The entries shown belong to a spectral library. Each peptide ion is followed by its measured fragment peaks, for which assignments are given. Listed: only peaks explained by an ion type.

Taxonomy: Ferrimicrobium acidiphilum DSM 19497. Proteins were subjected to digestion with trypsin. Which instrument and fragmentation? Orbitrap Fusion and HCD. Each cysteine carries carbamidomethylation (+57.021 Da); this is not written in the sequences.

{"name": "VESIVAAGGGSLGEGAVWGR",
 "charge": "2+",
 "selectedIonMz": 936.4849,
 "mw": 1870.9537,
 "data": [[229.117, 9, "b2"], [298.140, 13, "b3-H2O"], [300.192, 9, "internal SIV"], [316.152, 14, "b3"], [411.224, 20, "b4-H2O"], [418.220, 15, "y3"], [429.233, 11, "b4"], [517.297, 10, "y4"], [645.350, 17, "y6"], [831.412, 23, "y8"], [1031.536, 12, "y10"], [1088.548, 11, "y11"], [1145.575, 34, "y12"], [1202.592, 100, "y13"], [1273.633, 76, "y14"], [1344.669, 96, "y15"], [1443.730, 35, "y16"]]}
Confidence: 99%

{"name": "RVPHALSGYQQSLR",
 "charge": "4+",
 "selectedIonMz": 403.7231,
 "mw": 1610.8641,
 "data": [[136.075, 100, "Y immonium"], [175.119, 15, "y1"], [245.648, 72, "b4^2+"], [281.167, 81, "b5^2+"], [337.707, 44, "b6^2+"], [372.220, 17, "b7-H2O^2+"], [375.236, 62, "y3"], [381.223, 22, "b7^2+"], [400.731, 95, "b8-H2O^2+"], [409.737, 90, "b8^2+"], [486.270, 23, "y4-NH3"], [490.291, 25, "b4"], [503.294, 71, "y4"], [561.325, 18, "b5"], [614.323, 31, "y5-NH3"], [818.472, 34, "b8"]]}
Confidence: 99%

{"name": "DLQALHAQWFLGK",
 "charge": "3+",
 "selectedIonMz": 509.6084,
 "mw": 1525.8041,
 "data": [[129.102, 4, "y1-H2O"], [130.086, 2, "y1-NH3"], [147.113, 5, "y1"], [159.092, 3, "W immonium"], [186.124, 4, "y2-H2O"], [200.102, 3, "internal QA"], [201.124, 100, "a2"], [204.135, 17, "y2"], [209.105, 2, "internal HA"], [229.118, 13, "b2"], [251.151, 2, "internal LH"], [313.188, 3, "internal LQA"], [317.219, 10, "y3"], [322.190, 4, "internal ALH"], [357.176, 3, "b3"], [464.288, 8, "y4"], [493.766, 25, "y8^2+"], [550.308, 11, "y9^2+"], [585.826, 29, "y10^2+"], [641.345, 87, "y11-NH3^2+"], [649.856, 26, "y11^2+"], [650.358, 33, "y11^2+ 13C"], [778.424, 7, "y6"], [849.463, 22, "y7"], [986.519, 13, "y8"]]}
Confidence: 99%